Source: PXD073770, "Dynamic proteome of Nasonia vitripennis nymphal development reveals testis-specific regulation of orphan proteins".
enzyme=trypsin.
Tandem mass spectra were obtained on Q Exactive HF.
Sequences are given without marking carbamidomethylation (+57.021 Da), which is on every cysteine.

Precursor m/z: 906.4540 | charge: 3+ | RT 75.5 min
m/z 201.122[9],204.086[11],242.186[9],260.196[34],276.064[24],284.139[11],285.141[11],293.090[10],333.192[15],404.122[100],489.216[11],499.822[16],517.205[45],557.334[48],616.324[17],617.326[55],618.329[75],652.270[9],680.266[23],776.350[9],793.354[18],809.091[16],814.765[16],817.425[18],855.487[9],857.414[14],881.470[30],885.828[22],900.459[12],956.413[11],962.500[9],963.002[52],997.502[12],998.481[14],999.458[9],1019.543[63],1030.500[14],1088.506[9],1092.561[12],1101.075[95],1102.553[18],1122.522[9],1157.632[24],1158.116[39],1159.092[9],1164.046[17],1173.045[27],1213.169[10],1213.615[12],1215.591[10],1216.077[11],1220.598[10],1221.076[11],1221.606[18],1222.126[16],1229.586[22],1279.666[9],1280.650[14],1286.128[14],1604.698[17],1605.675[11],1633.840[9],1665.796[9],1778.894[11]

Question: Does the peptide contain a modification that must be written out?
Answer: Negative.

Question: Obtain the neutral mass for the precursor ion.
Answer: With 1.00728 as the proton mass, (m/z − 1.00728) × 3 = 2716.340 Da.

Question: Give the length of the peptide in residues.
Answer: It has 22 residues.

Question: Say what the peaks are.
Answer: {"404.12": "b3", "1101.08": "y18^2+", "1019.54": "y17^2+", "963.00": "y16^2+", "557.33": "y10^2+", "517.21": "b4", "260.20": "y2", "881.47": "y15^2+", "1173.05": "b19^2+", "276.06": "b2", "680.27": "b5", "1229.59": "b20^2+", "817.43": "y14^2+", "793.35": "b6", "1164.05": "b19-H2O^2+", "1604.70": "b12", "499.82": "y9^2+", "814.77": "y20^3+", "1286.13": "b21^2+", "900.46": "p-H2O^3+", "1092.56": "y18-NH3^2+", "1221.08": "b20-NH3^2+", "956.41": "b7", "652.27": "a5", "1122.52": "b18^2+", "1633.84": "y14", "201.12": "TV internal", "242.19": "y2-H2O"}

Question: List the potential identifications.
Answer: CDQLYLYKEEFDDRPTVATLLK
Est. probability: 99%